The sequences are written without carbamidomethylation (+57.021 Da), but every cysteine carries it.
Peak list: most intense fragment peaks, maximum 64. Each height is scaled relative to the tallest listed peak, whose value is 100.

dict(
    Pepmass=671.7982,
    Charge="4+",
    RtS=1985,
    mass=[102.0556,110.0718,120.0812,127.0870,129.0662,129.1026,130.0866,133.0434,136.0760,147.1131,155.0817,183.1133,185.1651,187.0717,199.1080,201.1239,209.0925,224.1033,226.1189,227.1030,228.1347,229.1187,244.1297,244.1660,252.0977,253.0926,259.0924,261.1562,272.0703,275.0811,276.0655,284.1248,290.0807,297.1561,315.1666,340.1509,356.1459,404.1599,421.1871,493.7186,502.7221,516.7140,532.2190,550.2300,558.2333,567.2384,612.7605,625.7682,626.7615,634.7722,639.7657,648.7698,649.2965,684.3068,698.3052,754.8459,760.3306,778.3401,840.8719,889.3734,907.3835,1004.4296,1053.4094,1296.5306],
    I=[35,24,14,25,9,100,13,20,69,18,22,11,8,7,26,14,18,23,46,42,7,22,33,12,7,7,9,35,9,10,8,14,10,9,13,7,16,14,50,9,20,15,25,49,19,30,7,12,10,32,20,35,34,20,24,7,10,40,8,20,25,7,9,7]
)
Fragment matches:
  147.1131 y1
  261.1562 y2
  421.1871 y3
  550.2300 y4
  649.2965 y5
  778.3401 y6
  907.3835 y7
  1004.4296 y8
  502.7221 y8(2+)
  244.1297 b2
  315.1666 b3
  516.7140 b9(2+)
  567.2384 b10(2+)
  1296.5306 b11
  648.7698 b11(2+)
  698.3052 b12(2+)
  754.8459 b13(2+)
  840.8719 b15(2+)
  129.1026 y1-18
  130.0866 y1-17
  404.1599 y3-17
  532.2190 y4-18
  760.3306 y6-18
  889.3734 y7-18
  493.7186 y8-18(2+)
  226.1189 b2-18
  227.1030 b2-17
  297.1561 b3-18
  558.2333 b10-18(2+)
  639.7657 b11-18(2+)
  127.0870 int(GP-28)
  155.0817 int(GP)
  201.1239 int(LD-28)
  229.1187 int(LD)
  253.0926 int(HD)
  259.0924 int(EE)
  272.0703 int(EC-18)
  275.0811 int(CN)
  284.1248 int(GPE)
  290.0807 int(EC)
  356.1459 int(PEE)
  102.0556 E immonium
  110.0718 H immonium
  120.0812 F immonium
  133.0434 C(cam) immonium
  136.0760 Y immonium
Assignment: DKATFGCHDTYVLDGPEEVECNK
Assignment confidence: confident
Other contenders: -
Mods: only the fixed ones
Chemical formula: C113H170N30O42S2
Calculated mass: 2683.1530 Da
Precursor mass error: +4.0 ppm
Share of listed intensity explained: 82%
Bonds covered: 15 of 22
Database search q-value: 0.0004
From protein: Beta-2-glycoprotein 1 (APOH, F6Z041)
Protein positions: 228-250
Protein's organism: Equus caballus
Order taken from the database: D1-K2, T4-D9, D14-G15

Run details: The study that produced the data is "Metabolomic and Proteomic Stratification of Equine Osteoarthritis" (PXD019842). The sample was obtained from Equus caballus. For digestion, trypsin was used. Spectrometer: Q Exactive.